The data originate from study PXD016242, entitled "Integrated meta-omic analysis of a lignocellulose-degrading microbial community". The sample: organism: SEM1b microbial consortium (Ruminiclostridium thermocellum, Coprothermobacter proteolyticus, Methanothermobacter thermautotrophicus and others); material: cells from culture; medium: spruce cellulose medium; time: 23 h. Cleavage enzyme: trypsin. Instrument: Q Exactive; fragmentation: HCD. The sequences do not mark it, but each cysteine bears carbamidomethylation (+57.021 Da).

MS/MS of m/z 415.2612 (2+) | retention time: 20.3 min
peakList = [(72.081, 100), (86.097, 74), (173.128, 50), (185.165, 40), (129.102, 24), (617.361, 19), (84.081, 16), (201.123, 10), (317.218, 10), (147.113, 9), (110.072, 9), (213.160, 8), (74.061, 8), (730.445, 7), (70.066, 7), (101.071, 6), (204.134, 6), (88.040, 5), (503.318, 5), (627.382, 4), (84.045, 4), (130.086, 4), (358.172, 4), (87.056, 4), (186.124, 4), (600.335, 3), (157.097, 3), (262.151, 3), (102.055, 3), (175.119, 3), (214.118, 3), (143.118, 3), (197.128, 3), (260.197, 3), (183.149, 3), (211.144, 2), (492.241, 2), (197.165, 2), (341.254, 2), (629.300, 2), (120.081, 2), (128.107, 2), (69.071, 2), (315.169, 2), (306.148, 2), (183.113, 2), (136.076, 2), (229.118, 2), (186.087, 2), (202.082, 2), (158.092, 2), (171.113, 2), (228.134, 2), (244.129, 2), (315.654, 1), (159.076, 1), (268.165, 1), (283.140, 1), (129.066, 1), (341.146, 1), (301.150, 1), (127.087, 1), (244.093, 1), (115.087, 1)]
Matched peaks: 72.081 -> imm(V); 86.097 -> imm(L/I); 185.165 -> a2; 129.102 -> y1-H2O; 617.361 -> y6; 84.081 -> imm(K-NH3); 317.218 -> y3; 147.113 -> y1; 213.160 -> b2; 730.445 -> y7; 503.318 -> y5; 130.086 -> y1-NH3; 358.172 -> internal NSVG; 87.056 -> imm(N); 600.335 -> y6-NH3; 157.097 -> internal VG; 143.118 -> internal GL-CO; 260.197 -> y2; 315.169 -> internal LNS; 202.082 -> internal NS; 171.113 -> internal GL; 228.134 -> internal LN; 244.129 -> internal SVG; 283.140 -> internal NSV-H2O; 301.150 -> internal NSV
Interpretation: VLNSVGLK - very high, 98%
Molecular formula: C37H68N10O11 | Theoretical neutral mass: 828.5069 Da | Intensity explained: 67% | Backbone bonds with an ion: 6 of 7 | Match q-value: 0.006 | Protein match: Phosphoglucosamine mutase (glmM, B5Y9E8) | Residues: 114-121 | Organism: Coprothermobacter proteolyticus | Neutral mass: 828.508 Da